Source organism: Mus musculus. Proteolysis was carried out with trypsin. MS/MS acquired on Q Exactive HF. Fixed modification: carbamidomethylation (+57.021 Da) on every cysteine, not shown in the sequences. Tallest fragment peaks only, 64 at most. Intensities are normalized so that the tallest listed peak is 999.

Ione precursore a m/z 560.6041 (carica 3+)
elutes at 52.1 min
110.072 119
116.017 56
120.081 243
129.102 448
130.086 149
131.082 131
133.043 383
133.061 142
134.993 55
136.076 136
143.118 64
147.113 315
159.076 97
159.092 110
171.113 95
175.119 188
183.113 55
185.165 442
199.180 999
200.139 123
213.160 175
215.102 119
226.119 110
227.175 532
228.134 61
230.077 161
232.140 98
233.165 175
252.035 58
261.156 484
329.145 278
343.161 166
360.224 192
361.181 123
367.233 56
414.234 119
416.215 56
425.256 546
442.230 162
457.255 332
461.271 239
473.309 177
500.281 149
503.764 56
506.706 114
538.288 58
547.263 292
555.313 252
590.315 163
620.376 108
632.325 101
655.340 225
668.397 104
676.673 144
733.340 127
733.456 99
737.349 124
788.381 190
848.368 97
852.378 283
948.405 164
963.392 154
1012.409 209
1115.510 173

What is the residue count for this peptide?
A total of 14 residues.

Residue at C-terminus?
Lysine [K].

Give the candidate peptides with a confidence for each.
ILVDNLCDM(+15.99)ETVNK (confidence 99%)

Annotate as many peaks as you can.
y1 +K = 147.113 | y2 +N = 261.156 | y2++ = 131.082 | y3 +V = 360.224 | y4 +T = 461.271 | y5 +E = 590.315 | y6 +M(+15.99) = 737.349 | y7 +D = 852.378 | y8 +C = 1012.409 | y8++ = 506.706 | b2 +IL = 227.175 | b5 +VDN = 555.313 | b6 +L = 668.397 | y1-H2O = 129.102 | y1-NH3 = 130.086 | y7-CH4SO = 788.381 | y8-CH4SO = 948.405 | b5-NH3 = 538.288 | a2 = 199.180 | internal VDN = 329.145 | internal DNL = 343.161 | internal LVDN = 442.230 | immonium C(cam) = 133.043

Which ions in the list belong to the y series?
y1, y2, y3, y4, y5, y6, y7 and y8.

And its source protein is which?
Protein phosphatase 1 regulatory subunit 12A (Ppp1r12a, Q9DBR7), residues 250 to 263.

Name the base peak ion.
It is a2 at m/z 199.180: the first 2 residues (IL), charge 1+, minus CO.

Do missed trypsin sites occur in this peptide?
Missed cleavages: none.